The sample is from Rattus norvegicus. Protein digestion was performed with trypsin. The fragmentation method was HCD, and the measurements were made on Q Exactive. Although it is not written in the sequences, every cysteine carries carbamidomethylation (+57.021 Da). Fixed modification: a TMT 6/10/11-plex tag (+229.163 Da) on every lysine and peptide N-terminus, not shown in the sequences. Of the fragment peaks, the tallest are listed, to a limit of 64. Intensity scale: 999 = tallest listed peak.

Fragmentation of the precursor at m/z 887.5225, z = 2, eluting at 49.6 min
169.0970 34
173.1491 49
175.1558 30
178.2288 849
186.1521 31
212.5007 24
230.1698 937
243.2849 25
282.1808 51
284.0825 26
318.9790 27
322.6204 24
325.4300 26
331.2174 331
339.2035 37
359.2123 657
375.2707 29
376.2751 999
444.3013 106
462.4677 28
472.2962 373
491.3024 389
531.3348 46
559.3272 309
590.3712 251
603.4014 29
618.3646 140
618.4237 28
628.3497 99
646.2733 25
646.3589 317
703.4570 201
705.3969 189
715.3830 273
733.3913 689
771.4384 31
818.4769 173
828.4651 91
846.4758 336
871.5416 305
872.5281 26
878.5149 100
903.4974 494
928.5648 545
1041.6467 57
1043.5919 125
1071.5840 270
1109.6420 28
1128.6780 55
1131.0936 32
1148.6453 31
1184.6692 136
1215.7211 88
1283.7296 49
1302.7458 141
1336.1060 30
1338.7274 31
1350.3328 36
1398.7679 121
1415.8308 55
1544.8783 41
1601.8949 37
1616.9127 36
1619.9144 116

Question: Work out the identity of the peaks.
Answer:
m/z 376.2751: y1
m/z 491.3024: y2
m/z 590.3712: y3
m/z 703.4570: y4
m/z 871.5416: y6
m/z 928.5648: y7
m/z 1041.6467: y8
m/z 1128.6780: y9
m/z 1215.7211: y10
m/z 1302.7458: y11
m/z 1415.8308: y12
m/z 359.2123: b1
m/z 472.2962: b2
m/z 559.3272: b3
m/z 646.3589: b4
m/z 733.3913: b5
m/z 846.4758: b6
m/z 903.4974: b7
m/z 1071.5840: b9
m/z 1184.6692: b10
m/z 1283.7296: b11
m/z 1398.7679: b12
m/z 628.3497: b4-H2O
m/z 715.3830: b5-H2O
m/z 828.4651: b6-H2O
m/z 331.2174: a1
m/z 444.3013: a2
m/z 531.3348: a3
m/z 618.3646: a4
m/z 705.3969: a5
m/z 818.4769: a6
m/z 1043.5919: a9
m/z 878.5149: precursor-H2O^2
m/z 169.0970: int(PA)
m/z 282.1808: int(PAL)
m/z 339.2035: int(LGPA)
m/z 230.1698: tag ion

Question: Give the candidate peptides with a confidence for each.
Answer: ELSSSLGPALVDK, secure

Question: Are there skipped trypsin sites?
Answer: Count: 0.

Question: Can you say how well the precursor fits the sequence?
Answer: From the calculated m/z, 887.5218, an error of +0.8 ppm follows.

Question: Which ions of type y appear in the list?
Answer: y1, y2, y3, y4, y6, y7, y8, y9, y10, y11 and y12.

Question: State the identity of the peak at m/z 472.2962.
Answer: The peak at m/z 472.2962 is assigned to b2, which represents the first 2 residues (EL), charge 1+.